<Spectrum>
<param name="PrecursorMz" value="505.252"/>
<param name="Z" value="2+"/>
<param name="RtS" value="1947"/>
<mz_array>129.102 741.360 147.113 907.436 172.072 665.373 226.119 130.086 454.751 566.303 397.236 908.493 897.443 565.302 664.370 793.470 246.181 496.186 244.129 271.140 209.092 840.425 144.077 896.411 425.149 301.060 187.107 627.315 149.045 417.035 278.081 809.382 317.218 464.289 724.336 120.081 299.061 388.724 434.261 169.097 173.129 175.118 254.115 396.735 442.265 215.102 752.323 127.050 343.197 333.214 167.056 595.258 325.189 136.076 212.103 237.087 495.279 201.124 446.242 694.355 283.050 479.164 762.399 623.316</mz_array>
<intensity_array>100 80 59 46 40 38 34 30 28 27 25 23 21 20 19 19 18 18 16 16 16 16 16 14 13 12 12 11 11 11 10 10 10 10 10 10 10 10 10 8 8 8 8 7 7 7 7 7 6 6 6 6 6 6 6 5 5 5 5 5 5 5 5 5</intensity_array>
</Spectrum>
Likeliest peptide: ISDATAEFR
Probability correct: 85%
Mods: none
From protein: Apolipoprotein A-I (LOC127362115, A0A8P4GDQ8)
Residues: 95-103
Precursor neutral mass: 1008.489 Da
Annotated peaks:
* 120.081 = F immonium
* 173.129 = a2
* 175.118 = y1
* 201.124 = b2
* 623.316 = y5
* 694.355 = y6
* 809.382 = y7
* 896.411 = y8

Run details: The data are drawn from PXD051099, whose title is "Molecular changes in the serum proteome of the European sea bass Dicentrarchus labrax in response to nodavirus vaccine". Species of origin: Dicentrarchus labrax. Experimental condition: material: blood serum. Digestion protease: trypsin. MS instrument: Orbitrap Exploris 480.